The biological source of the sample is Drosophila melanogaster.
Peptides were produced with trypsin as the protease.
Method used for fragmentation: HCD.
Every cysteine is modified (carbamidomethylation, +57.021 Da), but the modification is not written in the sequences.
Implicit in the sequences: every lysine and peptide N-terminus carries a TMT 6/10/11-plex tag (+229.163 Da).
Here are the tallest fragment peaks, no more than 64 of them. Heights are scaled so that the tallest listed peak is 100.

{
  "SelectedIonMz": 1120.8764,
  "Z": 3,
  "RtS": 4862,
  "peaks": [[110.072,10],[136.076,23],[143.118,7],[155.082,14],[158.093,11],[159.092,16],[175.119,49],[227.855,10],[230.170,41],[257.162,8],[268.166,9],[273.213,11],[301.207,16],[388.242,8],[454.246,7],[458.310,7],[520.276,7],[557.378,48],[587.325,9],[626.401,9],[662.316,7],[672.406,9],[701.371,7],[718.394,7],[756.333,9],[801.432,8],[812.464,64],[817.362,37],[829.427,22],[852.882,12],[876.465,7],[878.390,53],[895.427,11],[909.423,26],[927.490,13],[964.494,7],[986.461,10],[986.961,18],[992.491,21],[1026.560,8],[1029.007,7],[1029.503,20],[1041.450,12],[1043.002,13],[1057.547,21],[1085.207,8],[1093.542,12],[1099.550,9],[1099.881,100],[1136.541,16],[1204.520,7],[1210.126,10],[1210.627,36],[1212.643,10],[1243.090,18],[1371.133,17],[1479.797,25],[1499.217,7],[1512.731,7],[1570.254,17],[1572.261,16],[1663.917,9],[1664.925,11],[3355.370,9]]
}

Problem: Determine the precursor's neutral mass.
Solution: Neutral mass: 3359.607 Da; formula: (m/z − 1.00728) × 3.

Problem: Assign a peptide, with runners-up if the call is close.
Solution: ASCNTDYYTRGDALPGIWVDGM[Oxidation]DVLAVR
Conf.: 0.99

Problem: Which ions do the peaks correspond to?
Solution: y1 (175.119), y4 (458.310), y5 (557.378), y6 (672.406), y8 (876.465), b1 (301.207), b2 (388.242), b4 (662.316), b6 (878.390), b7 (1041.450), b8 (1204.520), b12++ (817.362), b13++ (852.882), b14++ (909.423), b16++ (986.461), b17++ (1043.002), b20++ (1243.090), y1-NH3 (158.093), y2-NH3 (257.162), y7-H2O (801.432), y8-CH4SO (812.464), y9-CH4SO (927.490), y10-CH4SO (1026.560), y11-CH4SO (1212.643), y14-CH4SO (1479.797), y16-CH4SO (1663.917), a1 (273.213), a3 (520.276), precursor-CH4SO+++ (1099.550), internal LPG (268.166), internal PGIW (454.246), Y immonium (136.076), W immonium (159.092), whole tag (230.170), b16++ isotope (986.961), y16-CH4SO isotope (1664.925)

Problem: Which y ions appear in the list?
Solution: y1, y4, y5, y6 and y8.

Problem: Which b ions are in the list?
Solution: b1, b2, b4, b6, b7, b8, b12, b13, b14, b16, b17 and b20.

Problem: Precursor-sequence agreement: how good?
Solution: The theoretical m/z is 1120.8779, which gives an error of -1.3 ppm.